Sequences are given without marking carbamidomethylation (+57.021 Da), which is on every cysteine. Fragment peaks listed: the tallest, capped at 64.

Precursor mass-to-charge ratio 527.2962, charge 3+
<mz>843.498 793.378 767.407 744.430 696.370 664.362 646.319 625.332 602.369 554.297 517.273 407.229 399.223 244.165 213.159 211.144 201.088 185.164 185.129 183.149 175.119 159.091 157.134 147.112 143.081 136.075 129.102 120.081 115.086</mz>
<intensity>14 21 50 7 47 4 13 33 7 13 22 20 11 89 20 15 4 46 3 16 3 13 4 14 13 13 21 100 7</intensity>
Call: LVEGISTLAAAFYPK - 99%
Chemical formula: C75H118N16O21; Precursor mass error: +0.6 ppm; Intensity explained: 78%; Backbone bonds with an ion: 9 of 14; Protein: Phosphoenolpyruvate synthase (ppsA, Q88L53); Residues: 556-570; Residues whose order the peaks leave open: L1-V2, E3-G4, I5-L8
Identified fragments:
- Imm-F, 120.081
- y(2), 244.165
- y(7), 767.407
- y(6), 696.370
- a(2), 185.164
- y(5), 625.332
- y(1)-H2O, 129.102
- b(2), 213.159
- y(3), 407.229
- y(1), 147.112
- int(AA), 143.081
- y(4), 554.297
- Imm-Y, 136.075
- b(4), 399.223
- int(AA-CO), 115.086
- int(LA-CO), 157.134
- int(LA), 185.129

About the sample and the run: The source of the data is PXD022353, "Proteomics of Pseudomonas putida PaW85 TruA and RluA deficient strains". The sample derives from Pseudomonas putida KT2440. Conditions of this sample: strain: PaW85 (KT2440 isogenic); material: whole cells; genotype: truA deletion; medium: M9 glucose + casamino acids; time: mid-log phase. Digested with trypsin. The data come from LTQ Orbitrap XL.